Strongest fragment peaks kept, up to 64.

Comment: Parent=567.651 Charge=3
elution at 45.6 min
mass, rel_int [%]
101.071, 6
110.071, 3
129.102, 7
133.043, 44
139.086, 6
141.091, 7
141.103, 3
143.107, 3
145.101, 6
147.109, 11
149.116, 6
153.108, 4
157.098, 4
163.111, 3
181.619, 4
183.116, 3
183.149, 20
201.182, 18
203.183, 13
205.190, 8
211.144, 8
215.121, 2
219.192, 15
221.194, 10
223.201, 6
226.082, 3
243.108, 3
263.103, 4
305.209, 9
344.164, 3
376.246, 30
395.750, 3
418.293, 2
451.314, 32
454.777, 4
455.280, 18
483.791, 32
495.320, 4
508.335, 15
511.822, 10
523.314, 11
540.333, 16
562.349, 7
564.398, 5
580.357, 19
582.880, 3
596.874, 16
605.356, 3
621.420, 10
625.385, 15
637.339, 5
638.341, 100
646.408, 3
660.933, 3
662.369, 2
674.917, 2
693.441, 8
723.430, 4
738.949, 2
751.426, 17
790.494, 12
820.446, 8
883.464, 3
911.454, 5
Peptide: (+304.21)-AFDIC(+57.02)PLEK(+304.21)
Certainty: confident, 99%
Lower-ranked matches: none
Mods: an iTRAQ 8-plex tag on the N-terminus, carbamidomethylation on C5 and an iTRAQ 8-plex tag on K9 | Molecular formula: C63[13C]14H125N17[15N]2O21S | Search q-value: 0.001 | Measured neutral mass: 1699.931 Da
Assigned peaks:
638.341 b3
133.043 immonium C(cam)
451.314 y1
376.246 b1
580.357 y2
751.426 b4
790.494 y4
523.314 b2
305.209 whole tag
693.441 y3
562.349 y2-H2O
911.454 b5
495.320 a2
723.430 a4
883.464 a5
395.750 y4 2+

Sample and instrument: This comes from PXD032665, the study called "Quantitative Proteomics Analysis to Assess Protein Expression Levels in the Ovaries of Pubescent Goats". The sample material stems from Capra hircus. Conditions of this sample: strain: Anhui white goat; material: ovary; itraq mix: prepubertal and pubertal ovaries. Digestion was done with trypsin. The measurements were made on Q Exactive HF.